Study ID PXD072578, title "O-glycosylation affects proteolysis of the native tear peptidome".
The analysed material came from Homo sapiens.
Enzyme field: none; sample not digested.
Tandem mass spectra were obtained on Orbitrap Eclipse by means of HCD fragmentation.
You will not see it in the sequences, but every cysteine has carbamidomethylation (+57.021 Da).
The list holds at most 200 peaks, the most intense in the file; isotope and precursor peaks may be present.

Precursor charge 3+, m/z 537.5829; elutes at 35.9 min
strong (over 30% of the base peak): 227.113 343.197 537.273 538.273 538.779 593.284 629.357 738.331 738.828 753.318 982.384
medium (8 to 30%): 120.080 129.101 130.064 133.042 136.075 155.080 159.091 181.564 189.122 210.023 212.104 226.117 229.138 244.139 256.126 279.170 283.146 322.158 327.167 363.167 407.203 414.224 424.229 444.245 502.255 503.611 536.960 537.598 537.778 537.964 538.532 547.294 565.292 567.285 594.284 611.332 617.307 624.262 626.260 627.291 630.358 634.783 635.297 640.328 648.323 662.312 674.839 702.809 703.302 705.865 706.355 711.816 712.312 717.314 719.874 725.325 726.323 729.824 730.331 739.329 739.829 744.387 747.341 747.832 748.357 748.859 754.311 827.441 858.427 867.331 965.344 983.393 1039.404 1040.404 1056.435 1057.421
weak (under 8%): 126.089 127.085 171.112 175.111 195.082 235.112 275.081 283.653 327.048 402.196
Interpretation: SRYWCNDGKTPGAV - very strong
Mods: only the fixed ones
Elemental formula: C69H103N21O22S
Calculated monoisotopic mass: 1609.7307 Da
Mass error: -2.4 ppm
Share of listed intensity explained: 46%
From protein: Lysozyme C (LYZ, P61626)
Annotation: 593.284 = b(4) | 343.197 = y(4) | 629.357 = y(7) | 738.828 = b(13)-NH3 2+ | 738.331 = b(13)-H2O 2+ | 227.113 = b(2)-NH3 | 982.384 = b(7) | 753.318 = b(5) | 703.302 = b(12)-NH3 2+ | 244.139 = b(2) | 226.117 = PGA internal | 1039.404 = b(8) | 739.329 = b(13)-NH3 2+ M+1 | 594.284 = b(4) M+1 | 407.203 = b(3) | 1040.404 = b(8) M+1 | 189.122 = y(2) | 739.829 = b(13)-NH3 2+ M+2 | 630.358 = y(7) M+1 | 744.387 = y(8) | 155.080 = PG internal | 983.393 = b(7) M+1 | 136.075 = imm(Y) | 712.312 = b(12) 2+ M+1 | 747.341 = b(13) 2+ | 858.427 = y(9) | 702.809 = b(12)-H2O 2+ | 159.091 = imm(W) | 133.042 = imm(C(cam)) | 711.816 = b(12) 2+ | 634.783 = b(10) 2+ | 626.260 = b(10)-NH3 2+ | 965.344 = b(7)-NH3 | 444.245 = y(5) | 327.167 = TPGA internal | 402.196 = DGKT internal | 275.081 = CN internal | 171.112 = y(2)-H2O | 127.085 = PG-CO internal